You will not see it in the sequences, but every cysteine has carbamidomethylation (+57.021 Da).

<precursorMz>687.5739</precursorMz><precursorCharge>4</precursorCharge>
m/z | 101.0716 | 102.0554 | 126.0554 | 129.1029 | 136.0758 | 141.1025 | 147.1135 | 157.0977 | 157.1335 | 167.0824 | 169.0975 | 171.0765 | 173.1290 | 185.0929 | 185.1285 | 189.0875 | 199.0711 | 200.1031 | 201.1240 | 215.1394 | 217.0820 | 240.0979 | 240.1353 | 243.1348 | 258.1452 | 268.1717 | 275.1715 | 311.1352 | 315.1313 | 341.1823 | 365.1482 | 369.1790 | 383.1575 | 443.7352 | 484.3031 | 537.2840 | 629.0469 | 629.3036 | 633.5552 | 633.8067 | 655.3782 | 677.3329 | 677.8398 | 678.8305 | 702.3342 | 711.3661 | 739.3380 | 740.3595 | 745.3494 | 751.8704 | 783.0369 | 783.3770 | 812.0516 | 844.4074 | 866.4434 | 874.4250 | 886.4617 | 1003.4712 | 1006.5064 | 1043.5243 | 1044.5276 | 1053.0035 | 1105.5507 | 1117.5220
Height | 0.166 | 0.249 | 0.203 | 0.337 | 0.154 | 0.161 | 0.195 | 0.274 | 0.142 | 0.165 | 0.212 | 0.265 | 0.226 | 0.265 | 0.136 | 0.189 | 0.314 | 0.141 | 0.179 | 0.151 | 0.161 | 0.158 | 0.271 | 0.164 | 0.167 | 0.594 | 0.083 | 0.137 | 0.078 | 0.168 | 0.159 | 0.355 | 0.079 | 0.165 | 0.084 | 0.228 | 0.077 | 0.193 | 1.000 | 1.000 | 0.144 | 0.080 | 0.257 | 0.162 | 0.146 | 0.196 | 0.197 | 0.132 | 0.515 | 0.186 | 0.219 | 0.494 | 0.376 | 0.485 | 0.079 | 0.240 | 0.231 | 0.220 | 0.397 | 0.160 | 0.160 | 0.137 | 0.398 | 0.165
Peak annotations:
* 147.1135 = y(1)
* 275.1715 = y(2)
* 886.4617 = y(7)
* 443.7352 = y(7)^2+
* 751.8704 = y(12)^2+
* 866.4434 = y(14)^2+
* 1053.0035 = y(17)^2+
* 702.3342 = y(17)^3+
* 1117.5220 = y(18)^2+
* 745.3494 = y(18)^3+
* 783.0369 = y(19)^3+
* 812.0516 = y(20)^3+
* 844.4074 = y(21)^3+
* 633.5552 = y(21)^4+
* 217.0820 = b(2)
* 129.1029 = y(1)-H2O
* 258.1452 = y(2)-NH3
* 199.0711 = b(2)-H2O
* 383.1575 = b(4)-H2O
* 102.0554 = a(1)
* 189.0875 = a(2)
* 740.3595 = int(PKQEEQ)
* 101.0716 = immonium Q
* 633.8067 = y(21)^4+ iso1
* 783.3770 = y(19)^3+ iso1
ID: ESPSLEDEETKKEEETPKQEEQK 90%
Modifications: none
Elemental formula: C113H183N29O50
Theoretical neutral mass: 2746.2669 Da
Precursor error: -0.1 ppm
Source protein: Remodeling and spacing factor 1 (RSF1, Q96T23)
Residues the ladder does not order: E1-S2, D7-E9, T10-K11, K12-T16, P17-E21

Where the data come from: organism=Homo sapiens. Conditions of this sample: material: cultured cells; method: SILAC triplex (light, medium, heavy), Q Exactive HCD DDA; mixed cell types: embryonic stem cells, embryonic stem cell-derived MSC, bone marrow-derived MSC; extract: nuclear protein fraction; fraction: 1. Digestion enzyme: trypsin. Fragment ions were generated by HCD.